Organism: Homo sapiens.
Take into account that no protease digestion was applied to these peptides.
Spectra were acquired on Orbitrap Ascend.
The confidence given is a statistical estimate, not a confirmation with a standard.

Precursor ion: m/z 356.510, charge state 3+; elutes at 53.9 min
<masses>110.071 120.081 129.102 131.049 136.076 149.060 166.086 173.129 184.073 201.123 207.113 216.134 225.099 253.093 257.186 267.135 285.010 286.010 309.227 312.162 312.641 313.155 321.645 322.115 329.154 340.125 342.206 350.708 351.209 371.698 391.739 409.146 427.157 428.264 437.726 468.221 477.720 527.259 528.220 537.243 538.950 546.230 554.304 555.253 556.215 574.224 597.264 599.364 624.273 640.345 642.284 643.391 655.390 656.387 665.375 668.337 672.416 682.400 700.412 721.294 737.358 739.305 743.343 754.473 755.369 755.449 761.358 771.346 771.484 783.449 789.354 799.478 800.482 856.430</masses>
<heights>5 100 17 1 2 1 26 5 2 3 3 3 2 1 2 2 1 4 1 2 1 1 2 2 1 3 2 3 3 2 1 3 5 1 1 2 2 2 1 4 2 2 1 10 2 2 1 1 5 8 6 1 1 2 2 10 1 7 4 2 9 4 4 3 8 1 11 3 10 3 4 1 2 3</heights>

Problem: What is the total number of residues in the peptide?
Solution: Residue count: 9.

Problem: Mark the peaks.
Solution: 166.086: y1, 313.155: y2, 537.243: y4, 739.305: y6, 477.720: y8^2+, 201.123: b2, 668.337: b6, 755.369: b7, 721.294: y6-18, 737.358: b7-18, 173.129: a2, 640.345: a6, 216.134: int. SK, 225.099: int. HS, 253.093: int. DH, 322.115: int. SDH-18, 340.125: int. SDH, 427.157: int. SDHS, 468.221: int. KSDH, 110.071: imm H, 120.081: imm F

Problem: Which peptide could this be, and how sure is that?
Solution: LSKSDHSFF
Reliability: 99%

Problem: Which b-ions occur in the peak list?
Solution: b2, b6 and b7.

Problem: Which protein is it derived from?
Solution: HLA class II histocompatibility antigen, DQ alpha 1 chain (HLA-DQA1, P01909), residues 163 to 171; it is shared, with other genes numbering 1.

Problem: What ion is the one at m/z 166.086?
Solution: That peak, m/z 166.086, is y1: the last residue (F), charge 1+.